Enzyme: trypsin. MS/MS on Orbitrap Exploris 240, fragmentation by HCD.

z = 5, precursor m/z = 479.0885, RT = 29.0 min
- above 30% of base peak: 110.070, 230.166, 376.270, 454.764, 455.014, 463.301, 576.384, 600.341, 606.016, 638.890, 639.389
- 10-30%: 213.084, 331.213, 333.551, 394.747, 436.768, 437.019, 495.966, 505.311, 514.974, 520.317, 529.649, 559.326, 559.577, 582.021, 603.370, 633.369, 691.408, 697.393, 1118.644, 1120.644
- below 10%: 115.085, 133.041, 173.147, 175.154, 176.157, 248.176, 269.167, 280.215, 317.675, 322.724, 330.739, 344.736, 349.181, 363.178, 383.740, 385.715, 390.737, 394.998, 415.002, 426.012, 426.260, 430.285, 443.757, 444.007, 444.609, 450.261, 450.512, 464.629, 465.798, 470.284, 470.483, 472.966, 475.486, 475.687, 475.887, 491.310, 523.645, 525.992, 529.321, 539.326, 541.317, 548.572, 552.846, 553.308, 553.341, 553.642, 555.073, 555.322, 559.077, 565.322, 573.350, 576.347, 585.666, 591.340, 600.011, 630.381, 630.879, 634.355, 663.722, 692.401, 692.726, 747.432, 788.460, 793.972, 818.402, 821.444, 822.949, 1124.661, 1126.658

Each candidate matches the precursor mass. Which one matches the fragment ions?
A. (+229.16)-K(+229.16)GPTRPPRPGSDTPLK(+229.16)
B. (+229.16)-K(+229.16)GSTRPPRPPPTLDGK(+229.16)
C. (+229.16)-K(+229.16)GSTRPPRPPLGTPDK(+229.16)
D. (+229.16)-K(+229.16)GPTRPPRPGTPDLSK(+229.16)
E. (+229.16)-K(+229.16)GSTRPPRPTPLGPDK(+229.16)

The answer is D, (+229.16)-K(+229.16)GPTRPPRPGTPDLSK(+229.16). Series b and y, matched ions: 5 for A, 3 for B, 3 for C, 10 for D and 3 for E.

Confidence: confident
Peaks accounted for: 463.301 -> y2, 606.016 -> b13^3, 376.270 -> y1, 230.166 -> whole tag, 600.341 -> y9^2, 576.384 -> y3, 691.408 -> y4, 333.551 -> b5^3, 697.393 -> y11^2, 788.460 -> y5, 475.687 -> prec-NH3^5, 591.340 -> y9-H2O^2, 475.486 -> prec-H2O^5, 475.887 -> prec-NH3^5 M+1, 322.724 -> b2^2, 793.972 -> b11-NH3^2, 491.310 -> b5-NH3^2